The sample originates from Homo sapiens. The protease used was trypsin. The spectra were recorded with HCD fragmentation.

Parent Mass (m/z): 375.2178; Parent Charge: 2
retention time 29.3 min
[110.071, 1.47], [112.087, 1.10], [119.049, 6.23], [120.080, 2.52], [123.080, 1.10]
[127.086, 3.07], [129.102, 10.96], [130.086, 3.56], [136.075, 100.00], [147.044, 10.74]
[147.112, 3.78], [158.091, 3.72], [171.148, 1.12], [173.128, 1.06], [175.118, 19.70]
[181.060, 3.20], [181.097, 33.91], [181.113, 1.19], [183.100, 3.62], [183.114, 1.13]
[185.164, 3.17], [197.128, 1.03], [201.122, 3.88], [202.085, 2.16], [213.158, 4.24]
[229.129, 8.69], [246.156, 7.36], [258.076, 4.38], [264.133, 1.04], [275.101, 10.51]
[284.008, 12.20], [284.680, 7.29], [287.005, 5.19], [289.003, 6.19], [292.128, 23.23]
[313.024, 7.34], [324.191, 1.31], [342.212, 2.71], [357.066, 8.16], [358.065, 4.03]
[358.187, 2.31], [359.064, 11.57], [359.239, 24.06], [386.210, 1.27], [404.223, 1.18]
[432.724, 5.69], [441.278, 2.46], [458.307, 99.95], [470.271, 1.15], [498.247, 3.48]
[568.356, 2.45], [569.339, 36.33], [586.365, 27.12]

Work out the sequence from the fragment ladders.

Since the precursor at m/z 375.2178 has charge 2+, its neutral mass is 748.421 Da.

y ladder from the C-terminus, baseline water + proton = 19.018:
y1 175.118: +156.100 = R
y2 246.156: +71.038 = A
y3 359.239: +113.083 = L/I
y4 458.307: +99.068 = V
y5 586.365: +128.058 = Q
Gap from the last y ion to MH+: 163.06 = Y

The sequence assigned to this spectrum is YQVLAR, and its computed mass is 748.423 Da. Telling L from I takes more than these masses.

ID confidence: 99%
Annotated peaks: immonium Y 136.075, y4 458.307, y5-NH3 569.339, y5 586.365, y3 359.239, b2 292.128, y1 175.118, b2-NH3 275.101, y2-NH3 229.129, y2 246.156, internal VL 213.158, y1-NH3 158.091, internal VL-CO 185.164, y3-NH3 342.212, y4-NH3 441.278, immonium R-NH3 112.087, a2 264.133